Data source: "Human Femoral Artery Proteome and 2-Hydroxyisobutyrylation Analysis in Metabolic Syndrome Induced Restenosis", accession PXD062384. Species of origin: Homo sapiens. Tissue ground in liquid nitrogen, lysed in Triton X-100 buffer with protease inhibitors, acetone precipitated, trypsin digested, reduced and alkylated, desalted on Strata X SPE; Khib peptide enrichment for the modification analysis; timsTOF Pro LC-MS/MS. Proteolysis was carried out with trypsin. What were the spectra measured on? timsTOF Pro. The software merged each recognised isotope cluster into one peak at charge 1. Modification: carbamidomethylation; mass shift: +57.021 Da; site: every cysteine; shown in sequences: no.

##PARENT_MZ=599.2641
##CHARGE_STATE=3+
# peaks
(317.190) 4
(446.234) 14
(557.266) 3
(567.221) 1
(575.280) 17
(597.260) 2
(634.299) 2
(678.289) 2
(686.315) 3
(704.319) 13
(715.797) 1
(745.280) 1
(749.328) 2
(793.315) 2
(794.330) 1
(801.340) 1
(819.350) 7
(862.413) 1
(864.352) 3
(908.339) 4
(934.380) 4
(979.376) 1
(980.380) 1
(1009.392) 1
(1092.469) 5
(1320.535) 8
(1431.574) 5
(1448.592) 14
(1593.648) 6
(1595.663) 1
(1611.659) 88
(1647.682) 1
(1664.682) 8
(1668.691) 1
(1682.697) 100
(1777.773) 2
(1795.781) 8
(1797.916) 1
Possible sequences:
- IAYQR(cit)NDDDEEEAAR (50%)
- IAYQRN(deam)DDDEEEAAR (40%)
Same sequence; the site is what is uncertain.
Protein: Caldesmon (CALD1, Q05682)
Protein's organism: Homo sapiens
Neutral mass: 1794.770 Da
Peak identities, taking the likeliest candidate:
- 317.190: y3
- 446.234: y4
- 557.266: y5-H2O
- 575.280: y5
- 686.315: y6-H2O
- 704.319: y6
- 715.797: y12-H2O^2+
- 801.340: y7-H2O
- 819.350: y7
- 862.413: b7
- 934.380: y8
- 1092.469: b9
- 1320.535: y11
- 1431.574: y12-NH3
- 1448.592: y12
- 1593.648: y13-H2O
- 1611.659: y13
- 1664.682: y14-H2O
- 1682.697: y14
- 1795.781: p